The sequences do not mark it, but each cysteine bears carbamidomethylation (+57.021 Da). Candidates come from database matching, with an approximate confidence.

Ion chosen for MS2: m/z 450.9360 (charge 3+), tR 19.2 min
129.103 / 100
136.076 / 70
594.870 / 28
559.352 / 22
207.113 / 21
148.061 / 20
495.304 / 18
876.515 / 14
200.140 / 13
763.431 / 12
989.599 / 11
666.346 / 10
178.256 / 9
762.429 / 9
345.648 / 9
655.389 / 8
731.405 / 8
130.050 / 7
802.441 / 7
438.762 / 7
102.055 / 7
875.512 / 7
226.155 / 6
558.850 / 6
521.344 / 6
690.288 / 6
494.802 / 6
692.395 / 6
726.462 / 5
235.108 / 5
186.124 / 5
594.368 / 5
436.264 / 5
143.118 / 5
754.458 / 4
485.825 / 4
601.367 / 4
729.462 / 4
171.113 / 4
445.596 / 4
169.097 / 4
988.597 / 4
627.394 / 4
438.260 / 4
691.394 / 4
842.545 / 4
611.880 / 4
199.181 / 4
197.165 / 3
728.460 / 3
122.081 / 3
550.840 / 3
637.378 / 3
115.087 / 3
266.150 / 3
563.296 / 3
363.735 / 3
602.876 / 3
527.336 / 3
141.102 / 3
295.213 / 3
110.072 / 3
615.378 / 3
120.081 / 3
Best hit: YAKLLAKRMKE (0.99)
Chemical formula: C61H107N17O15S; Precursor mass error: +0.6 ppm; Protein's organism: Homo sapiens; Stretches of unproven order: R8-K10
Fragment matches:
y1: 148.061
y4: 563.296
y5: 691.394
y6: 762.429
y7: 875.512
y7^2+: 438.260
y8: 988.597
y8^2+: 494.802
y9^2+: 558.850
y10^2+: 594.368
b2: 235.108
y1-H2O: 130.050
a2: 207.113
immonium E: 102.055
immonium Y: 136.076

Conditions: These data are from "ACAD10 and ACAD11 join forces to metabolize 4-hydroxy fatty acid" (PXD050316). Organism of origin: Homo sapiens. Recorded for this sample: material: cell lysate affinity pull-down; extract: anti-HA pull-down. Digestion of the proteins employed Glu-C. Instrument and fragmentation method: Orbitrap Fusion Lumos, HCD.